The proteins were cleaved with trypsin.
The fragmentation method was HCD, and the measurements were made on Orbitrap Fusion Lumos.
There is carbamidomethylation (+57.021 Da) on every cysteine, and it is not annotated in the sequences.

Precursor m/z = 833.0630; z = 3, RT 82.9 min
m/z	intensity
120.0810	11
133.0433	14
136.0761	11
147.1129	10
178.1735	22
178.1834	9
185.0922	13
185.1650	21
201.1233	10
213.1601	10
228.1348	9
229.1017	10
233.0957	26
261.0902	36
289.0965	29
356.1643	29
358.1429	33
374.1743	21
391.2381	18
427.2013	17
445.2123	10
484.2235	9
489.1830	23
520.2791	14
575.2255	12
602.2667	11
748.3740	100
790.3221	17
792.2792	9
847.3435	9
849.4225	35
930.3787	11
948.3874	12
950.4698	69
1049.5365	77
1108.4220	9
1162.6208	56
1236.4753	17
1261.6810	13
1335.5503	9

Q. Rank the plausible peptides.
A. EMLAGCGAGTCQVIVTTPMEMLK
Posterior probability: 0.99

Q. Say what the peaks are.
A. imm. C(cam) at 133.0433; y1 at 147.1129; int. VI-CO at 185.1650; int. VT at 201.1233; int. VI at 213.1601; int. QV at 228.1348; int. PM at 229.1017; a2 at 233.0957; b2 at 261.0902; int. CQ at 289.0965; b3-H2O at 356.1643; int. PME at 358.1429; b3 at 374.1743; y3 at 391.2381; b4-H2O at 427.2013; b4 at 445.2123; b5-H2O at 484.2235; int. PMEM at 489.1830; y4 at 520.2791; int. PMEML at 602.2667; y6 at 748.3740; b8 at 790.3221; b9 at 847.3435; y7 at 849.4225; b10-H2O at 930.3787; b10 at 948.3874; y8 at 950.4698; y9 at 1049.5365; b11 at 1108.4220; y10 at 1162.6208; b12 at 1236.4753; y11 at 1261.6810; b13 at 1335.5503